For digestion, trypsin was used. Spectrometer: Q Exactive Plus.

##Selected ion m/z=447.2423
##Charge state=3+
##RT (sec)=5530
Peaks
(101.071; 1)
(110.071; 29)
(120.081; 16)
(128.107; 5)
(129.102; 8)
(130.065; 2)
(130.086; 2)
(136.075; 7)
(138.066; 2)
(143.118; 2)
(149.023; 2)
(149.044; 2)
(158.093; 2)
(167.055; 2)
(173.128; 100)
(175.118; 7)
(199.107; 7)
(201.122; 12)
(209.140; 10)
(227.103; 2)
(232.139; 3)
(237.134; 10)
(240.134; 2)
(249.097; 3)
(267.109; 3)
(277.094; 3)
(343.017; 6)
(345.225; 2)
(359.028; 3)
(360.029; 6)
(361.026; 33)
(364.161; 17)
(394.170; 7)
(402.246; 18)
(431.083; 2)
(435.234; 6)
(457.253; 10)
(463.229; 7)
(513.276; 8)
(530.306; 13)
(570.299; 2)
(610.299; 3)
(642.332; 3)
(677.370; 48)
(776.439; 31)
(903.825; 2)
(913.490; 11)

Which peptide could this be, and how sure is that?
SLPEHVFQGLGR, 0.99

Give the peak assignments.
101.071 immonium Q, 110.071 immonium H, 120.081 immonium F, 158.093 y1-NH3, 173.128 a2, 175.118 y1, 199.107 PE-CO internal, 201.122 b2, 209.140 HV-CO internal, 227.103 PE internal, 232.139 y2, 237.134 HV internal, 249.097 EH-H2O internal, 267.109 EH internal, 345.225 y3, 364.161 PEH internal, 402.246 y4, 457.253 y8^2, 463.229 PEHV internal, 513.276 y5-NH3, 530.306 y5, 570.299 y10^2, 610.299 PEHVF internal, 677.370 y6, 776.439 y7, 913.490 y8

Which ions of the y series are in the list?
y1, y2, y3, y4, y5, y6, y7, y8 and y10.

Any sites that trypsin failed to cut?
No missed sites.

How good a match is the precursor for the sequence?
From the calculated m/z, 447.2421, an error of +0.5 ppm follows.

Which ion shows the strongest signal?
m/z 173.128: a2, the first 2 residues (SL), charge 1+, minus CO.